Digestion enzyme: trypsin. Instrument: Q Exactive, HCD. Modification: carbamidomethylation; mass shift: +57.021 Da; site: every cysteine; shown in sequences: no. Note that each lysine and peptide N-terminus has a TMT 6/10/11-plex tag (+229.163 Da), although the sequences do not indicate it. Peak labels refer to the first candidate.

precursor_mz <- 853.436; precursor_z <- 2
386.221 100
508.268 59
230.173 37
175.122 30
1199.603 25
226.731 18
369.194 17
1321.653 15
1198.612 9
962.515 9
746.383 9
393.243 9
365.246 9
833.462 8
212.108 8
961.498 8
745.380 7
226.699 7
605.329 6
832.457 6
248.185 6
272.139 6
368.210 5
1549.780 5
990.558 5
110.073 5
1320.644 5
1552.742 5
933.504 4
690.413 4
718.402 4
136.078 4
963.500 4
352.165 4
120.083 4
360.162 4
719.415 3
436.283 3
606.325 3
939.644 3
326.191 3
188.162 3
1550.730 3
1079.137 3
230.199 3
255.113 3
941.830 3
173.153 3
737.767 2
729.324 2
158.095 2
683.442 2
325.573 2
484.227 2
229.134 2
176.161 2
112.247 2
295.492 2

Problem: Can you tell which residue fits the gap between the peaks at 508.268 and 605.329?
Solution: The gap comes to 97.061. The residue that fits is proline (P), residue mass 97.053.

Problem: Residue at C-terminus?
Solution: Arginine [R].

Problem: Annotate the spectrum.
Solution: y1+ +R 175.122, y3+ +PN 386.221, y6+ +PFD 745.380, y10+ 1198.612, b1+ +Y 393.243, b2+ +D 508.268, b3+ +P 605.329, b4+ +I 718.402, b5+ +N 832.457, b6+ +E 961.498, b9+ +PFD 1320.644, y1-NH3+ 158.095, y2-NH3+ 272.139, y3-H2O+ 368.210, y3-NH3+ 369.194, y4-NH3+ 484.227, a1+ 365.246, a4+ 690.413, a6+ 933.504, int. PN 212.108, int. PFD 360.162, imm(F) 120.083, imm(Y) 136.078, whole tag 230.173, b3+ 13C 606.325, b4+ 13C 719.415, b6+ 13C 962.515

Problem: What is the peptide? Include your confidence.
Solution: YDPINEPFDPNR
Estimated probability: 0.99